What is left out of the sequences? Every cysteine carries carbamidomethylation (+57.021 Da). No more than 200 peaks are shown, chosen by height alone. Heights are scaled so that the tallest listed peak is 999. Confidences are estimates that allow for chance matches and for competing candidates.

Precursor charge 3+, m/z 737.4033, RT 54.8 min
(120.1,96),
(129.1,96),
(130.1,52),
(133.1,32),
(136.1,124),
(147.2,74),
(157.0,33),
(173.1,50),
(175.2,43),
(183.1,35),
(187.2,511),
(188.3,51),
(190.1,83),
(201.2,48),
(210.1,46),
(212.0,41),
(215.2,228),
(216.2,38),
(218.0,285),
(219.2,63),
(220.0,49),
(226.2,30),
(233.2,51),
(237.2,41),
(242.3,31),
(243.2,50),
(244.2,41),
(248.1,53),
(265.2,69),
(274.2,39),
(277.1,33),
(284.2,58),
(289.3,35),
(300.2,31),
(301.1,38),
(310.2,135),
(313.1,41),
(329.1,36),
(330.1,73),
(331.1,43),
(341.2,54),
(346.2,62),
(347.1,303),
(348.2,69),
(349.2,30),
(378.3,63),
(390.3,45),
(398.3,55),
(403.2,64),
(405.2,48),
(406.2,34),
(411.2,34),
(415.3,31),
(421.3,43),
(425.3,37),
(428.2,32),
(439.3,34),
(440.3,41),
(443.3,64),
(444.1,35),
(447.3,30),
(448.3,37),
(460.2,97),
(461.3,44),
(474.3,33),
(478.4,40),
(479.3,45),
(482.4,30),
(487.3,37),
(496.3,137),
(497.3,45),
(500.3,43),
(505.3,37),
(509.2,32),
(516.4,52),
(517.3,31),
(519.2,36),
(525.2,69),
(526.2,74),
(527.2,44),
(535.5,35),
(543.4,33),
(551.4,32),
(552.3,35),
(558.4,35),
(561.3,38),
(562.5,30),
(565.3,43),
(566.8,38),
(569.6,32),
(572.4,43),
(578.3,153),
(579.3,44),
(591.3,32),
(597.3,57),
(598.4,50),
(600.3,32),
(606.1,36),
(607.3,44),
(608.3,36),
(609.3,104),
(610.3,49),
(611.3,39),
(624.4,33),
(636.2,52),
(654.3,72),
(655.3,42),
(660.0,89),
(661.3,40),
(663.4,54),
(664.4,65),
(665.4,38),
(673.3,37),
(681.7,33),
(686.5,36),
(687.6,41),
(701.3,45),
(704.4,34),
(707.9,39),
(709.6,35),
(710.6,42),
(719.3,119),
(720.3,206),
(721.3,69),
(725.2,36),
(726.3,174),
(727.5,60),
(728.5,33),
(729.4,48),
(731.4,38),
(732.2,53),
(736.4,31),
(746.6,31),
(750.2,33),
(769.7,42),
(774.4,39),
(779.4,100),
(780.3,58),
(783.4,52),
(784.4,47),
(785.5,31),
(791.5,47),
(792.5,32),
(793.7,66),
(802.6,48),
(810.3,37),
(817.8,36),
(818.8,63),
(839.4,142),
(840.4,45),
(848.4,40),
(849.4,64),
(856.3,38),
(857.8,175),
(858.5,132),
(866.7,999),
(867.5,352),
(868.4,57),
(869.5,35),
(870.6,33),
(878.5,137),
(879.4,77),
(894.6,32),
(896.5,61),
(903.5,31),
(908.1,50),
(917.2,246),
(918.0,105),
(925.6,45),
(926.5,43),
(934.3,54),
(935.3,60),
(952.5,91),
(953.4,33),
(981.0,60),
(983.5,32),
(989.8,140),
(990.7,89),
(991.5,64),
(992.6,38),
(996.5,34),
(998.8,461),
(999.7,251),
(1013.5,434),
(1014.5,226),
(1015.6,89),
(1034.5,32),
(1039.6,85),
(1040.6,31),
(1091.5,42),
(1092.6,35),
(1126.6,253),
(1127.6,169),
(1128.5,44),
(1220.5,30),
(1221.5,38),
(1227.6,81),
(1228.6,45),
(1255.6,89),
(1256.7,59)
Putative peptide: TIYTPGSTVLYRIFTVNHK - 99%
Modifications: none
Formula: C103H160N26O28
Calculated mass: 2209.1895 Da
Error: -0.7 ppm
Intensity explained: 25%
Bond coverage: 7 of 18
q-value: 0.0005
Protein match: Complement C3 (C3, P01024)
Species: Homo sapiens
What each peak is: y_2 (284.2) | y_3 (398.3) | y_7 (858.5) | y_15²⁺ (866.7) | y_15³⁺ (578.3) | y_16²⁺ (917.2) | y_17²⁺ (998.8) | b_2 (215.2) | b_3 (378.3) | b_7 (720.3) | y_1-H2O (129.1) | a_2 (187.2) | b_15²⁺ or y_15-H2O²⁺ (857.8) | imm F (120.1) | imm Y (136.1) | b_7 M+1 (721.3)

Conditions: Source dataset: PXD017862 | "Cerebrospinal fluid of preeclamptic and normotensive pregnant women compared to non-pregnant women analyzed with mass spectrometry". Sample: Homo sapiens. The sample: material: cerebrospinal fluid; clinical group: preeclampsia. Peptides were produced with trypsin as the protease. The mass spectrometer was Orbitrap Fusion Lumos. The fragment scans are low resolution (about ±0.5 m/z).